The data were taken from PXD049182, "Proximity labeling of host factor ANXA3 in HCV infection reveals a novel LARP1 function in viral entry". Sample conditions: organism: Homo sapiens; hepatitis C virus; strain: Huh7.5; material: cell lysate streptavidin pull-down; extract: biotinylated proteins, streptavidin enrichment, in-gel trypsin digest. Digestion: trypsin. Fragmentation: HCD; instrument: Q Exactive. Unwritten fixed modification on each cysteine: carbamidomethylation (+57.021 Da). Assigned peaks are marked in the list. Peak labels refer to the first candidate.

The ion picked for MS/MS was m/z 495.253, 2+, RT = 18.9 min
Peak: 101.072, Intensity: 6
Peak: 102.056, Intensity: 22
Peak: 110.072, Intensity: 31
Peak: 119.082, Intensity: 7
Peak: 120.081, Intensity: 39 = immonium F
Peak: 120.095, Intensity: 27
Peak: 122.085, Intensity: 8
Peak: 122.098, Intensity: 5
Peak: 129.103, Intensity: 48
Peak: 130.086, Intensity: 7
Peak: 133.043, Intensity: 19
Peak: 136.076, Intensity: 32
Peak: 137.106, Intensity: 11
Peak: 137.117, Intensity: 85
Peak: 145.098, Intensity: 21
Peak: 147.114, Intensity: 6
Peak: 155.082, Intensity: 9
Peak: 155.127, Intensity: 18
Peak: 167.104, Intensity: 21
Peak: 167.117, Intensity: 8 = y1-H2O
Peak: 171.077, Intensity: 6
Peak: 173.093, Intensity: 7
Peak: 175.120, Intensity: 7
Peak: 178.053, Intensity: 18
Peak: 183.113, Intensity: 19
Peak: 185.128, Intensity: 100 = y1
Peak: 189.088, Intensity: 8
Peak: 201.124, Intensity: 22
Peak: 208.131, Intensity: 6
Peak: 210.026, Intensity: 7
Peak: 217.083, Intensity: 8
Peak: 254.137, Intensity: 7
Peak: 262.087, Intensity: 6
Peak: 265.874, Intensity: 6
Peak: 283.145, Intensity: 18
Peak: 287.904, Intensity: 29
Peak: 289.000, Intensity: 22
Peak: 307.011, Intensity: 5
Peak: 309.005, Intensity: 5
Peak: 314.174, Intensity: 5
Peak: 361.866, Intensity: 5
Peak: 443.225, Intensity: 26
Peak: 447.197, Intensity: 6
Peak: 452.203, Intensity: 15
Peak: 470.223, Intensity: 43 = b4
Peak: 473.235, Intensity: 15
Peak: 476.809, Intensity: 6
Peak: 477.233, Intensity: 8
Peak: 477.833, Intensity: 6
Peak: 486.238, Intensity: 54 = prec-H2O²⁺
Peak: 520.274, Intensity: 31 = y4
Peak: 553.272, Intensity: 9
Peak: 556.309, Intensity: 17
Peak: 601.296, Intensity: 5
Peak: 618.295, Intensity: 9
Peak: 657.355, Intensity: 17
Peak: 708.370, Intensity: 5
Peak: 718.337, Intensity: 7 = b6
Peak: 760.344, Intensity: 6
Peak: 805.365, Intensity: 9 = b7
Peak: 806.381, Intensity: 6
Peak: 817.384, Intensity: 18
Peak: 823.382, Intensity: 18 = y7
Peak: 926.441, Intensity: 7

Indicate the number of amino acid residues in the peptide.
It contains 8 residues.

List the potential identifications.
R[Label:13C(6)15N(4)]STDFTSR[Label:13C(6)15N(4)] (95%)